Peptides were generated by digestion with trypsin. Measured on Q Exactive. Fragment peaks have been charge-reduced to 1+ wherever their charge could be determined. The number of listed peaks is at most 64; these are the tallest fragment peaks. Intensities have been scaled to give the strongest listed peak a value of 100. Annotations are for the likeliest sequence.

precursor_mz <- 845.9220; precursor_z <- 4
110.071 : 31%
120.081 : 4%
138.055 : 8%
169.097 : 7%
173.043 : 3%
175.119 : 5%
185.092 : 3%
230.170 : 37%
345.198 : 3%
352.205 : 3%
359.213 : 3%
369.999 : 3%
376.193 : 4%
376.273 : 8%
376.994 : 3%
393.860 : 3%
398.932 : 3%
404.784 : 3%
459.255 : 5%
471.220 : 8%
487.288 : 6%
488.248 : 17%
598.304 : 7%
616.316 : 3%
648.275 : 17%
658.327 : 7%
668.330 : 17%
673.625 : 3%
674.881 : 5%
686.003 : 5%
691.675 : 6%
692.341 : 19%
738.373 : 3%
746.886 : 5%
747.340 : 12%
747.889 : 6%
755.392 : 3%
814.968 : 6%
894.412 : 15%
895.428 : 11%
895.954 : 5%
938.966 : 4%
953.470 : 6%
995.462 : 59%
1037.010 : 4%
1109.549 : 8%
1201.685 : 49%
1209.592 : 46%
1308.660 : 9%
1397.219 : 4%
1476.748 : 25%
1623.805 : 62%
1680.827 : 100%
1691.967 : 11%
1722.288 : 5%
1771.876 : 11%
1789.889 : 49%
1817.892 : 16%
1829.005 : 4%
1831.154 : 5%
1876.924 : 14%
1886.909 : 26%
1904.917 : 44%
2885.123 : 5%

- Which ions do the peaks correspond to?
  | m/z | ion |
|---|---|
| 175.119 | y1 +R |
| 648.275 | y5 |
| 747.340 | y6 +V |
| 894.412 | y7 +F |
| 995.462 | y8 +T |
| 1209.592 | y10 +TI |
| 1308.660 | y11 +V |
| 1476.748 | y13 +PA |
| 359.213 | b1 +(+229.16)-E |
| 488.248 | b2 +E |
| 616.316 | b4 +AG |
| 487.288 | b5++ +K(+229.16) |
| 1201.685 | b7 +LD |
| 674.881 | b8++ +F |
| 1623.805 | b10 +C(+57.02)D |
| 1680.827 | b11 +G |
| 1817.892 | b12 +H |
| 1904.917 | b13 +S |
| 1037.010 | b15++ +PA |
| 691.675 | b15+++ |
| 471.220 | y4-NH3 |
| 598.304 | b4-H2O |
| 1886.909 | b13-H2O |
| 1789.889 | a12 |
| 1876.924 | a13 |
| 169.097 | int(PA) |
| 185.092 | int(SP) |
| 110.071 | immonium H |
| 120.081 | immonium F |
| 230.170 | intact tag |

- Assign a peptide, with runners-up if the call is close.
  (+229.16)-EEAGK(+229.16)LDFC(+57.02)DGHSPAVTITFVC(+57.02)PSER
Certainty: 0.99

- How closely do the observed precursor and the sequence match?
  The error is +0.2 ppm relative to the theoretical m/z of 845.9218.

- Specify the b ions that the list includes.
  b1, b2, b4, b5, b7, b8, b10, b11, b12, b13 and b15.